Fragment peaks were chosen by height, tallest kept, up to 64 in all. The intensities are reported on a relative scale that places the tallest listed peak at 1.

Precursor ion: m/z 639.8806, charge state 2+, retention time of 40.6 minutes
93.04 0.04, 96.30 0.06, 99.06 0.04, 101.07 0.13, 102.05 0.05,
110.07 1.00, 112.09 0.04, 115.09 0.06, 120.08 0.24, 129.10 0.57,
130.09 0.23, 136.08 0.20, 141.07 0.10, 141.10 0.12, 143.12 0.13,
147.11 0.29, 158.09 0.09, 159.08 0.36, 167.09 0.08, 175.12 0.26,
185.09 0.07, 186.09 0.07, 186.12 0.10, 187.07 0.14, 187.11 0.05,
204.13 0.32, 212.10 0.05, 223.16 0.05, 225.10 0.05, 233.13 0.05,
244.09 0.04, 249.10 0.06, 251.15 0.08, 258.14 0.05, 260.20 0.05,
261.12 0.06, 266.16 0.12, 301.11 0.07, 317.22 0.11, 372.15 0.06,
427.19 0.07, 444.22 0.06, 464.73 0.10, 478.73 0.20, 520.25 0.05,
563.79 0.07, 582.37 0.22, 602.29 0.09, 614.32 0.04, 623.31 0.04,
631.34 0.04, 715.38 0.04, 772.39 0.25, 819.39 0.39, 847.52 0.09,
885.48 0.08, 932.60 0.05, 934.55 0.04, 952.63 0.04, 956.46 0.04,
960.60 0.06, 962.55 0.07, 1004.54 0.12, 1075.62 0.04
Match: DPNGIRPLVLGK
Reliability: 90%
Alternatives: none in contention
Mods: none; Monoisotopic mass: 1277.7456 Da; Error: +0.8 ppm; Share of listed intensity explained: 27%; Bond coverage: 5 of 11; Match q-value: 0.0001; Protein's organism: Escherichia coli; Measured neutral mass: 1277.747 Da; Stretches of unproven order: P2-N3, G4-V9
Fragment assignments: immonium R-NH3 112.09 | y1-H2O 129.10 | y1-NH3 130.09 | y1 147.11 | a2 185.09 | y2-H2O 186.12 | y2-NH3 187.11 | y2 204.13 | y3 317.22 | y11++ 582.37 | a9 934.55 | y9 952.63 | b9 962.55 | b10 1075.62

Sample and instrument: Origin (species): Escherichia coli. The sample was digested using trypsin. Acquisition details: instrument Q Exactive, fragmentation HCD.